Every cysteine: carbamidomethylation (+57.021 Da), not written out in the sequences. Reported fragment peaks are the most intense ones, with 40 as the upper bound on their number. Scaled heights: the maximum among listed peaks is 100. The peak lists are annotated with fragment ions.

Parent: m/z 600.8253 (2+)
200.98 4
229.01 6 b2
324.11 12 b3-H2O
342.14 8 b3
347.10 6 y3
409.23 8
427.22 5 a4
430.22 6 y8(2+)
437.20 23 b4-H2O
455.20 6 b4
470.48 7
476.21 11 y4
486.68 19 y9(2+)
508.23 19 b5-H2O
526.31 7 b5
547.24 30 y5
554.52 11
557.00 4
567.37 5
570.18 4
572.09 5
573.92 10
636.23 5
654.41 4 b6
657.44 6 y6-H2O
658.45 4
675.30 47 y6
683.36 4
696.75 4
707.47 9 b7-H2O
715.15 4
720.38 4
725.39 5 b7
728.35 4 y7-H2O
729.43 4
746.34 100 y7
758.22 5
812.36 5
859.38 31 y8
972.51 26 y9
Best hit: Q(+0.98)VLLAQAEAEK 99%
Elemental formula: C52H89N13O19
Intensity explained: 80%
Bonds covered: 7 of 10
Order not shown by the fragments: Q1-V2, A9-K11

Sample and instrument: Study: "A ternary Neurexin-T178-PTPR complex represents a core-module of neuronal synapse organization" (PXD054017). Species listed for the study: Mus musculus and Rattus norvegicus. The sample: material: brain membrane fraction; treatment: affinity purification with anti-TAFA2; method: Orbitrap Elite, CID top10. Digestion was done with trypsin. Peptide fragmentation: CID. The fragment scans are low resolution (about ±0.5 m/z).